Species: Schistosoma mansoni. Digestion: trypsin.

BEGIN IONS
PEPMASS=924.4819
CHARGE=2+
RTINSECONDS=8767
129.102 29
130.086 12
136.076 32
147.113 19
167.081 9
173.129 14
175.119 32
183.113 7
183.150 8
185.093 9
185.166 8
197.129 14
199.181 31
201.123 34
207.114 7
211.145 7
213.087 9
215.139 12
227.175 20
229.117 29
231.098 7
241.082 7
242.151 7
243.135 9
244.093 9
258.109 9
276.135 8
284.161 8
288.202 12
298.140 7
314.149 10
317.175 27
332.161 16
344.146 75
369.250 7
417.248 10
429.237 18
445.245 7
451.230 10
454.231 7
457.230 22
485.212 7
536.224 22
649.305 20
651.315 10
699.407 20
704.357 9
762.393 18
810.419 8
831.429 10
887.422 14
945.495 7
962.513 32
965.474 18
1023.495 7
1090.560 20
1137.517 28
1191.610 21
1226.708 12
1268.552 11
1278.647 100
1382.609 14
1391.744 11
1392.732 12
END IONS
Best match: LDDLISTQSLLLSNC(cam)R
Posterior probability: 0.99
Elemental formula: C77H134N22O28S
Mass error: +1.8 ppm
Backbone bonds with an ion: 11 of 15
Protein's organism: Schistosoma mansoni
Neutral mass: 1846.949 Da
Stretches of unproven order: L1-D2, S9-L10, S13-C15
Explained peaks:
y1: 175.119
int(LI-CO): 199.181
a2: 201.123
int(LI): 227.175
b2: 229.117
b3: 344.146
a4: 429.237
b4: 457.230
y4: 536.224
y5: 649.305
y6: 762.393
y14(2+): 810.419
y8-NH3: 945.495
y8: 962.513
y9: 1090.560
y10: 1191.610
y11: 1278.647
y12: 1391.744